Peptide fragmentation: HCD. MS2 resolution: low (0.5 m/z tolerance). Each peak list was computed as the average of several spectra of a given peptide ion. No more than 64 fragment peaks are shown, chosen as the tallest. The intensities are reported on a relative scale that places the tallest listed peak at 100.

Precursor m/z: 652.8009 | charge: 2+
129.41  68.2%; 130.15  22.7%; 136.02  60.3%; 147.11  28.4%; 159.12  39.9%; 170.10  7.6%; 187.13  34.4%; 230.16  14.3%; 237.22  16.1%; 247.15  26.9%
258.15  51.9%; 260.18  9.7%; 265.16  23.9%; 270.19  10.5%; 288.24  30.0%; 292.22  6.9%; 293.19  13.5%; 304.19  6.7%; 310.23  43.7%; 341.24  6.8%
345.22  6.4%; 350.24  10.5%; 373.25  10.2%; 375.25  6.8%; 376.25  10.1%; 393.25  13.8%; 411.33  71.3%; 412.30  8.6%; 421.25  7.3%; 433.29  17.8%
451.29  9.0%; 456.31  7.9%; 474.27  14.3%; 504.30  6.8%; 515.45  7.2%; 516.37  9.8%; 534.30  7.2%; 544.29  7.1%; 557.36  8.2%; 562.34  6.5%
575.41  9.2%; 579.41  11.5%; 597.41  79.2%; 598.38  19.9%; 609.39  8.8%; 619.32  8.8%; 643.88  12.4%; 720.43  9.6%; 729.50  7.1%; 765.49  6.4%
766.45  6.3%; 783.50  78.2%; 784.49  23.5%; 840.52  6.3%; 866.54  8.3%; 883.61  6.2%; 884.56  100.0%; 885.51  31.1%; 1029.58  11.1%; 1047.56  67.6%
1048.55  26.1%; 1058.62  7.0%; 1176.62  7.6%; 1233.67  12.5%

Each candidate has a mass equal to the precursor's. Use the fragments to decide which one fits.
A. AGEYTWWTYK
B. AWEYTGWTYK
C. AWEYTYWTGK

A (AGEYTWWTYK). b and y ions matched: 12 for A, 7 for B and 4 for C.

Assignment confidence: 99%
Assignments:
| m/z | ion |
|---|---|
| 130.15 | y1-NH3 |
| 136.02 | Imm-Y |
| 147.11 | y1 |
| 159.12 | Imm-W |
| 230.16 | a3 |
| 258.15 | b3 |
| 292.22 | y2-H2O |
| 293.19 | y2-NH3 |
| 310.23 | y2 |
| 393.25 | a4 |
| 411.33 | y3 |
| 412.30 | y3 isotope |
| 421.25 | b4 |
| 504.30 | b5-H2O |
| 515.45 | y7-H2O^2+ |
| 579.41 | y4-H2O |
| 597.41 | y4 |
| 598.38 | y4 isotope |
| 643.88 | p-H2O^2+ |
| 765.49 | y5-H2O |
| 783.50 | y5 |
| 784.49 | y5 isotope |
| 866.54 | y6-H2O |
| 884.56 | y6 |
| 885.51 | y6 isotope |
| 1029.58 | y7-H2O |
| 1047.56 | y7 |
| 1048.55 | y7 isotope |
| 1176.62 | y8 |
| 1233.67 | y9 |